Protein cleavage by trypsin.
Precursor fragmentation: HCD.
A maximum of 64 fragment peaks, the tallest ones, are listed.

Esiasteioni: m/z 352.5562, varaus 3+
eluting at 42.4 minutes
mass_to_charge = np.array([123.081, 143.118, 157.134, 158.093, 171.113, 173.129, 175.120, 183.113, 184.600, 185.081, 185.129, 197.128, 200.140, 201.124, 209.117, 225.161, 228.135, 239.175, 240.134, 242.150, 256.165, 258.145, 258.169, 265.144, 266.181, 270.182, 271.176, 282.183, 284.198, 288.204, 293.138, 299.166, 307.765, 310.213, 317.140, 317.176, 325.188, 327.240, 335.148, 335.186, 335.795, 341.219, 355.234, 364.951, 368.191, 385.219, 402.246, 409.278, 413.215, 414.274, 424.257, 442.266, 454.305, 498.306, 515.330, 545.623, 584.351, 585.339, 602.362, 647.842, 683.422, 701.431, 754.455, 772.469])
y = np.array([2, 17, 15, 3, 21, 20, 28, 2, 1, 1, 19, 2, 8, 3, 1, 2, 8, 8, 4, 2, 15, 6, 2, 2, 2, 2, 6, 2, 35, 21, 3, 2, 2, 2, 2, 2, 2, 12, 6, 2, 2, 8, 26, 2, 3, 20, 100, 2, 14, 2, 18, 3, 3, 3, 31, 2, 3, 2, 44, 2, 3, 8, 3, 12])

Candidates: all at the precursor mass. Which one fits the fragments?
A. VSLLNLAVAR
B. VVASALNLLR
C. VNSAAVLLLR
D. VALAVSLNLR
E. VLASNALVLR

VALAVSLNLR, listed as D.

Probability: 99%
Matched peaks: {"a2": 143.118, "internal AL-CO": 157.134, "y1-NH3": 158.093, "b2": 171.113, "internal SL-CO": 173.129, "y1": 175.120, "internal SL-H2O": 183.113, "internal AL": 185.129, "internal LN-CO": 200.140, "internal SL": 201.124, "internal LN": 228.135, "internal AVS-H2O": 240.134, "internal ALA": 256.165, "internal AVS": 258.145, "y4 2+": 258.169, "y2-NH3": 271.176, "b3": 284.198, "y2": 288.204, "a4": 327.240, "internal LNL": 341.219, "b4": 355.234, "y3-NH3": 385.219, "y3": 402.246, "b5": 454.305, "y4-NH3": 498.306, "y4": 515.330, "y5-H2O": 584.351, "y5-NH3": 585.339, "y5": 602.362, "y6-H2O": 683.422, "y6": 701.431, "y7-H2O": 754.455, "y7": 772.469}